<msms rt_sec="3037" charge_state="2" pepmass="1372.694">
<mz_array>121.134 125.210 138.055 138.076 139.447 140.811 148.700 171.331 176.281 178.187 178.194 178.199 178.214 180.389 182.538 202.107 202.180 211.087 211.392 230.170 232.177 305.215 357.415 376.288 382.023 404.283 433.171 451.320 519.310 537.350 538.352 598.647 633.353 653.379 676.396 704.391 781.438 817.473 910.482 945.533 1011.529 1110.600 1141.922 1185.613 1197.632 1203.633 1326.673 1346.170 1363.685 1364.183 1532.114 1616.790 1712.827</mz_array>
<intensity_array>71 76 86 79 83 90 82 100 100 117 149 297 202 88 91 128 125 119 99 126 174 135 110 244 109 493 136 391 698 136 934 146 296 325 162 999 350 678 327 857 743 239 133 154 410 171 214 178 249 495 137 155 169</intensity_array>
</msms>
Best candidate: (+304.21)-VDNALQSGNSQESVTEQDSK(+304.21)
Est. probability: 0.99
Explained intensity: 74%
Bonds covered: 17 of 19
Observed mass: 2743.373 Da
Peak annotations:
451.320	y1
538.352	y2
653.379	y3
781.438	y4
910.482	y5
1011.529	y6
1110.600	y7
1197.632	y8
1326.673	y9
1712.827	y13
404.283	b1
519.310	b2
633.353	b3
704.391	b4
817.473	b5
945.533	b6
1203.633	b9
1185.613	b9-H2O
1616.790	b13-H2O
376.288	a1
676.396	a4
1363.685	parent-H2O++
1364.183	parent-NH3++
305.215	cleaved tag

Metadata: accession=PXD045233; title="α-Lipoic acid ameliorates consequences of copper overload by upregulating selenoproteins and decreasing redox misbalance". Material from Mus musculus was analysed. The sample: strain: 3T3-L1; material: preadipocytes; method: TMTpro labelling, no fractionation. Protease used: trypsin. Fragmentation by HCD.